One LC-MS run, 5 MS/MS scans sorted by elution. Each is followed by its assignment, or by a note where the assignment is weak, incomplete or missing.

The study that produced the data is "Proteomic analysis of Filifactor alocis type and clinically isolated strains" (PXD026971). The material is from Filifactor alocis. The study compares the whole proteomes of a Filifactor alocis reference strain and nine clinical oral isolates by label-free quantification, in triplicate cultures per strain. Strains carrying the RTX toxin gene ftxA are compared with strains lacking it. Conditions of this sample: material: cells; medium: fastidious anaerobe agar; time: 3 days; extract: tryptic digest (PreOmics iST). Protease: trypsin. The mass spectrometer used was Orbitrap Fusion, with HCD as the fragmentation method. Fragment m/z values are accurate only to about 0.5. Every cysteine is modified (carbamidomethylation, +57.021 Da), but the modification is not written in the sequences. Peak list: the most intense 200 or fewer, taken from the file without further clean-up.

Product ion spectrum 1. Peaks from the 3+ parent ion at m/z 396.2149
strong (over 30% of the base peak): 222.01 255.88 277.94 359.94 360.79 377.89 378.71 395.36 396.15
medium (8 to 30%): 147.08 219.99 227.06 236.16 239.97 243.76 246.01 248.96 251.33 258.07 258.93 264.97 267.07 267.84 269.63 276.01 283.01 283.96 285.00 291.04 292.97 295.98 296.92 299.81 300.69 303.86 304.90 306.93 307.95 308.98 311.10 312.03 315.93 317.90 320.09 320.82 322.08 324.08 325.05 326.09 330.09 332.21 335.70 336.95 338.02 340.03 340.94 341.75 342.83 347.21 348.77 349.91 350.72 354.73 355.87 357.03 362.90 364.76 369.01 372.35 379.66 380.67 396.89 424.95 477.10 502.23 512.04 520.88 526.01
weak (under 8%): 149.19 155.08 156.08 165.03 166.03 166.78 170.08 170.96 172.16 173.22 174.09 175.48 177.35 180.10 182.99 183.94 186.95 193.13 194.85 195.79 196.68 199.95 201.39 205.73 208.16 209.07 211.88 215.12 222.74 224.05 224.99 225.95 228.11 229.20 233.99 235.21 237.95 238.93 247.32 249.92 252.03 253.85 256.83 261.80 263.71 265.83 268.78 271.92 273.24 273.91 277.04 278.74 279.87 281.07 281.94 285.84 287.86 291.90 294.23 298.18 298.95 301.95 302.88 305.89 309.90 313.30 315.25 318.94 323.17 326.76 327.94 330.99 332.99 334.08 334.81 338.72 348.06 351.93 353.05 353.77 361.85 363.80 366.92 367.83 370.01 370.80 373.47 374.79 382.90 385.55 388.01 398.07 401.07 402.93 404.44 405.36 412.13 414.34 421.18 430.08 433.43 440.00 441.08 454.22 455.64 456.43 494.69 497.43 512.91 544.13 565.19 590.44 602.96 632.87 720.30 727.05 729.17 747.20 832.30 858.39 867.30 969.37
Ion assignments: none
First choice: none found

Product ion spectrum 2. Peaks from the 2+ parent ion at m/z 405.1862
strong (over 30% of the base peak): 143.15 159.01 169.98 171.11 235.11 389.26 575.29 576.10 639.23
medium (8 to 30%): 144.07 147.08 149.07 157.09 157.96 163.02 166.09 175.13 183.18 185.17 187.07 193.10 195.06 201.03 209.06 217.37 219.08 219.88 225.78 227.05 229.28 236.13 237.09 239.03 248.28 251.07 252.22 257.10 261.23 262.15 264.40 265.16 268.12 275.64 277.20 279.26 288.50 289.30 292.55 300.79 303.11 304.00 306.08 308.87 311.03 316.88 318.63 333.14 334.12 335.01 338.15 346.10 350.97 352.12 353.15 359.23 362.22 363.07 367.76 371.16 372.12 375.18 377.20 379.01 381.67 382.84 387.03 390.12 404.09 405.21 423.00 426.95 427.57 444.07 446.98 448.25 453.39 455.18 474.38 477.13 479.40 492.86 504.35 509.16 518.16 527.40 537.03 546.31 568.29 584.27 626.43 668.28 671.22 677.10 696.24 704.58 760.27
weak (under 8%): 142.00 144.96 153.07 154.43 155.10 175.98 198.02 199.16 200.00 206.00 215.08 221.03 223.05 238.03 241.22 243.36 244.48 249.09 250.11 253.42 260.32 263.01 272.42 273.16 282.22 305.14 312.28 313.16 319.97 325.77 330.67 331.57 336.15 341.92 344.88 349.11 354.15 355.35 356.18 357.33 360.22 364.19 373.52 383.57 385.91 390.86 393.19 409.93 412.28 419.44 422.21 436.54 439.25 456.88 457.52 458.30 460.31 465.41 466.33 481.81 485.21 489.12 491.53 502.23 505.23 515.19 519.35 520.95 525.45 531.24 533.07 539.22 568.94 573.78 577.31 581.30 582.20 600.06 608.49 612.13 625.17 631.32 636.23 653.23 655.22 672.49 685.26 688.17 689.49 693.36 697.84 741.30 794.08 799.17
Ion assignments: 175.13 [y1 +R]; 306.08 [y2 +M]; 568.29 [y4 +DM[Oxidation]]; 639.23 [y5 +A]; 504.35 [b5]; 153.07 [b2-18]; 143.15 [a2]; 505.23 [b5 isotope]
First choice: GLADM[Oxidation]MR
Confidence: moderate
Lower-ranked matches: GLADMM[Oxidation]R (very low)
The site of the modification is ambiguous.

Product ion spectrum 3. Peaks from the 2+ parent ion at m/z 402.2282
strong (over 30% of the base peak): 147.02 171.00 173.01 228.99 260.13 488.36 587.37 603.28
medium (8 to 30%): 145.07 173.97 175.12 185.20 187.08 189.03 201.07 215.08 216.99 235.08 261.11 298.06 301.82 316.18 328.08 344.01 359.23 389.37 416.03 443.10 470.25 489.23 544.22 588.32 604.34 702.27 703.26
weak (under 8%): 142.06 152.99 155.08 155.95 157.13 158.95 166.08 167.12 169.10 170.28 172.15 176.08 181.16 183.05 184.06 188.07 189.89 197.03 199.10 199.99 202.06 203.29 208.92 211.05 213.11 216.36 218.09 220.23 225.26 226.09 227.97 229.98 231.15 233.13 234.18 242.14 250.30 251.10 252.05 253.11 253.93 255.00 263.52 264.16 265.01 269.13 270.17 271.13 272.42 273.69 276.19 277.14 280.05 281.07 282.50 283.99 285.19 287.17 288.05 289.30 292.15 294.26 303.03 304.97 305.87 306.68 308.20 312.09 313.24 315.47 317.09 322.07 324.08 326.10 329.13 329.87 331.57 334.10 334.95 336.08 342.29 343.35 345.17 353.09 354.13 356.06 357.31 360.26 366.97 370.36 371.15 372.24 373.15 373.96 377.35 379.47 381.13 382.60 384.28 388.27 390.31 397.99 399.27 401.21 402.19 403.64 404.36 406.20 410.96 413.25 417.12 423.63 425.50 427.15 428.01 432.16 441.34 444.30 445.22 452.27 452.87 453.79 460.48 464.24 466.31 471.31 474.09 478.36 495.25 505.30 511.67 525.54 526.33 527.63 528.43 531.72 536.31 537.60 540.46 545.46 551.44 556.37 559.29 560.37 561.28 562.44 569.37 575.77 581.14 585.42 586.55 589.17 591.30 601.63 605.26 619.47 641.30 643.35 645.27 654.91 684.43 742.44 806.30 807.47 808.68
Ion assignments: 147.02 [y1 +K]; 260.13 [y2 +L]; 359.23 [y3 +V]; 488.36 [y4 +E]; 587.37 [y5 +V]; 702.27 [y6 +D]; 216.99 [b2 +TD]; 316.18 [b3 +V]; 544.22 [b5 +EV]; 470.25 [y4-18]; 298.06 [b3-18]; 427.15 [b4-18]; 189.03 [a2]; 360.26 [y3 isotope]; 489.23 [y4 isotope]; 588.32 [y5 isotope]
First choice: TDVEVLK
Confidence: high
Molecular formula: C35H62N8O13
Explained intensity: 25%
Backbone bonds with an ion: 6 of 6
Protein match: Trigger factor (tig, D6GU56)
Residues: 403-409

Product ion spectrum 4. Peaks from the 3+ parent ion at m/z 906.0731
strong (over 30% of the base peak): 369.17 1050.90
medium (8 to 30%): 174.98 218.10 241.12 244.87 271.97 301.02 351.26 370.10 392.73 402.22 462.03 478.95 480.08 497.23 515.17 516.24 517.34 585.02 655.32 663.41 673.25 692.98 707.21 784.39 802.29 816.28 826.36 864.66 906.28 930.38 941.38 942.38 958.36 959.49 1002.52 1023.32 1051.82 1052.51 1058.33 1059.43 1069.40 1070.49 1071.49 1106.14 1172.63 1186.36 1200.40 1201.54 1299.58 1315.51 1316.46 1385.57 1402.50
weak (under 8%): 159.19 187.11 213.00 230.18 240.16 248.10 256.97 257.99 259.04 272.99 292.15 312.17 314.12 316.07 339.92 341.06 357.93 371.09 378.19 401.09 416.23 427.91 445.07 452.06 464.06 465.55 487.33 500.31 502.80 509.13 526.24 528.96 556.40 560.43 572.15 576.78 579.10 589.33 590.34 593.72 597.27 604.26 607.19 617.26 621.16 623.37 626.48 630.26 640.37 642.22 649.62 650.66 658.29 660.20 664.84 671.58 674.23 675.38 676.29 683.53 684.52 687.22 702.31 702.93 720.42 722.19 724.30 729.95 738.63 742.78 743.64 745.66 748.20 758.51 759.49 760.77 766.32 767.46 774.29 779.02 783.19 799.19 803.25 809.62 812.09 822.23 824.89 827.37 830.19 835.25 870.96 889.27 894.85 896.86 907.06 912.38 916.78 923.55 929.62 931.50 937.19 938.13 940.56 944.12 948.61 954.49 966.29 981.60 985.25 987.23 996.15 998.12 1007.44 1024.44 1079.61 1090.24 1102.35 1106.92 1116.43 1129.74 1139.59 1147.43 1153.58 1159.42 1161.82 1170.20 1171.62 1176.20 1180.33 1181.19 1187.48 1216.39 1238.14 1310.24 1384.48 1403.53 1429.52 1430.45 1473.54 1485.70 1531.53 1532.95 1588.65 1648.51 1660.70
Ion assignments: none
First choice: unassigned

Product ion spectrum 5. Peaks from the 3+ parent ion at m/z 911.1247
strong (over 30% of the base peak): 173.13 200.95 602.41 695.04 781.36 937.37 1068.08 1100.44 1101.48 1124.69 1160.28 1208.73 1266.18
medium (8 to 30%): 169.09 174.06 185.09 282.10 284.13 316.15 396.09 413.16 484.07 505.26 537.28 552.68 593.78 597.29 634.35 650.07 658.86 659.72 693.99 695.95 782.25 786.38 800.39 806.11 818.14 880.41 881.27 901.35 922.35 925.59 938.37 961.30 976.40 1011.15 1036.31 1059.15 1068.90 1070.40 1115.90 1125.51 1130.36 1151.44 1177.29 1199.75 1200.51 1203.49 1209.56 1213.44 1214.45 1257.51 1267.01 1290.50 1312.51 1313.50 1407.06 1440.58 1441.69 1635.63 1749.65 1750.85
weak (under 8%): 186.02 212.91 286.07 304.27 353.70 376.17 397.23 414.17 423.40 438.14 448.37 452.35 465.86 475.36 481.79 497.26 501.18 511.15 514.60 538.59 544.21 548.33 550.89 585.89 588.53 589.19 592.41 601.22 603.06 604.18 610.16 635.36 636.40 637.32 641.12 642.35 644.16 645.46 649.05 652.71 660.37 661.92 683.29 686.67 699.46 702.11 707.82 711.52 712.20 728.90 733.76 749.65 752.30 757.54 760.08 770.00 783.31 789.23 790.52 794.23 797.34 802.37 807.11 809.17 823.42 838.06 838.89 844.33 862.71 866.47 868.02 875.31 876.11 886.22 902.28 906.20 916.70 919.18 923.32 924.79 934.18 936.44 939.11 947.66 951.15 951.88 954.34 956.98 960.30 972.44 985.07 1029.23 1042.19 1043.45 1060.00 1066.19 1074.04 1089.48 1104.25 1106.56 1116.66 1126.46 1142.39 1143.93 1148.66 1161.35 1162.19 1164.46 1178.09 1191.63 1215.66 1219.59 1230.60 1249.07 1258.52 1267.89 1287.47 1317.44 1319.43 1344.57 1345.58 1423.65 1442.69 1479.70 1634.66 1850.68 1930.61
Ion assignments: none
First choice: unidentified